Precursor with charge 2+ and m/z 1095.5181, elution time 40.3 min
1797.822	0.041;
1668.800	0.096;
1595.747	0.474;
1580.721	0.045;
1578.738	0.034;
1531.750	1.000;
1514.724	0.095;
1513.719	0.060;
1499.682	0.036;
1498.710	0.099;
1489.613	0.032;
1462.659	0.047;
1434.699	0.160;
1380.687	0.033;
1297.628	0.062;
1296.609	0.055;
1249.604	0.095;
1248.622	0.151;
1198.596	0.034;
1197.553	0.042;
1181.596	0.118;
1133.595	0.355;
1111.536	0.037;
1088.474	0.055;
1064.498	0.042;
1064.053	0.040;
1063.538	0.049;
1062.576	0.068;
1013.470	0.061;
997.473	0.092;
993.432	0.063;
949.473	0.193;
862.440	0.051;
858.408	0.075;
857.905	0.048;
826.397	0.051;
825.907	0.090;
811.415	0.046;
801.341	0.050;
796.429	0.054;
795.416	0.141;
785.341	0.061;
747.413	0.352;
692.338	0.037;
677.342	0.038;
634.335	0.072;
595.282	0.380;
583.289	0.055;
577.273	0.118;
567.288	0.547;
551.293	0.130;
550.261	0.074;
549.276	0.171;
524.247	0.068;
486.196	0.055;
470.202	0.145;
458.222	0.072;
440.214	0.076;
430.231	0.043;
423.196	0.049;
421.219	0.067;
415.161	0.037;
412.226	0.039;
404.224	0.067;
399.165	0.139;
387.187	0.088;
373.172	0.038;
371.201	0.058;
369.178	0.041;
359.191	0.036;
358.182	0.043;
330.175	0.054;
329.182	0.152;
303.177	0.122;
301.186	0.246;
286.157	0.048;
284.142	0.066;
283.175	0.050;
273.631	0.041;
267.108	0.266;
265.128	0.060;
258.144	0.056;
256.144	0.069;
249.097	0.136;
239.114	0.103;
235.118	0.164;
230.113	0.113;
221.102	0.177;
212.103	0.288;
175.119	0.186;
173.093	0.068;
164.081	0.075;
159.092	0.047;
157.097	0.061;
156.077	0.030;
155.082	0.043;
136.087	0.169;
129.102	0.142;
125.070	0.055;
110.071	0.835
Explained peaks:
175.119 → y1
303.177 → y2
404.224 → y3
551.293 → y4
811.415 → y6
1013.470 → y8
1498.710 → y12
1595.747 → y13
173.093 → b2
230.113 → b3
329.182 → b4
458.222 → b5
595.282 → b6
692.338 → b7
993.432 → b9
747.413 → y6-64
862.440 → y7-64
949.473 → y8-64
1133.595 → y10-64
1248.622 → y11-64
1434.699 → y12-64
1531.750 → y13-64
1578.738 → y13-17
1668.800 → y14-64
857.905 → y14-18^2
155.082 → b2-18
212.103 → b3-18
440.214 → b5-18
577.273 → b6-18
301.186 → a4
430.231 → a5
567.288 → a6
258.144 → int. TGV
387.187 → int. TGVE
399.165 → int. PWD
423.196 → int. GVEH
470.202 → int. PWDA
583.289 → int. PWDAI
110.071 → imm H
159.092 → imm W
858.408 → y14-18^2 isotope
Interpretation: ATGVEHPWDAISDLM[Oxidation]FTQR - tentative, 60%; else ATGVEHPW[Oxidation]DAISDLMFTQR - tentative, 40%
Same sequence; the site is what is uncertain.
Precursor neutral mass: 2189.022 Da

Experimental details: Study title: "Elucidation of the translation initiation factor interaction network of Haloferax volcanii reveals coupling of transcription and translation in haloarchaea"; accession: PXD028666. Origin (species): Haloferax volcanii. Conditions of this sample: material: cytoplasmic extract, nickel affinity eluate; extract: His6-tag co-affinity isolation, tryptic digest. Enzyme: trypsin. Spectra from LTQ Orbitrap Velos, fragmentation method HCD.